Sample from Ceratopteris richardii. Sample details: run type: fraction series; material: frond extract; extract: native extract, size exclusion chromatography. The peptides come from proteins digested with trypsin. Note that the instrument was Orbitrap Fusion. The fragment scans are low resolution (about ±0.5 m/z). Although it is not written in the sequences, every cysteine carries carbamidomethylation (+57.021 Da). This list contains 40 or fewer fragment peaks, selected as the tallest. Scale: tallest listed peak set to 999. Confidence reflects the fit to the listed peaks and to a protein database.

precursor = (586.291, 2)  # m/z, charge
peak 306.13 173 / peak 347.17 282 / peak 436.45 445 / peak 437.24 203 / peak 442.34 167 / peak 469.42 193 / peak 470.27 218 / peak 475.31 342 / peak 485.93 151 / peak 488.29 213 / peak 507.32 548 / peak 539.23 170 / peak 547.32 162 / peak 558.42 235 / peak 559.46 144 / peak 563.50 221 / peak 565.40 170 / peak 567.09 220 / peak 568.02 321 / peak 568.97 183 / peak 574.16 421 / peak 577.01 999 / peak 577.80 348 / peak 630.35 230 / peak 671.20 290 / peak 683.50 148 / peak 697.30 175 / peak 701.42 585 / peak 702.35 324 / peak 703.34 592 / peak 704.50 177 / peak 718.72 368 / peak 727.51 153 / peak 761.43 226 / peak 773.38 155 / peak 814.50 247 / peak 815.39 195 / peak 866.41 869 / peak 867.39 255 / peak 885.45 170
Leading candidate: TGFYDLQTAR
How sure: near certain, 99%
Other candidates: none found
Bonds covered: 5 of 9 | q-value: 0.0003 | Source protein: leucine--tRNA ligase (KP509_37G003200, A0A8T2Q5K9) | Location: 865-874 | Species: Ceratopteris richardii | Precursor neutral mass: 1170.567 Da | Residues whose order the peaks leave open: T1-G2, D5-L6, T8-R10
Peak annotations: 306.13 b3, 347.17 y3, 469.42 b4, 475.31 y4, 507.32 y8++, 577.01 precursor-H2O++, 697.30 b6, 703.34 y6, 704.50 y6 iso1, 866.41 y7, 867.39 y7 iso1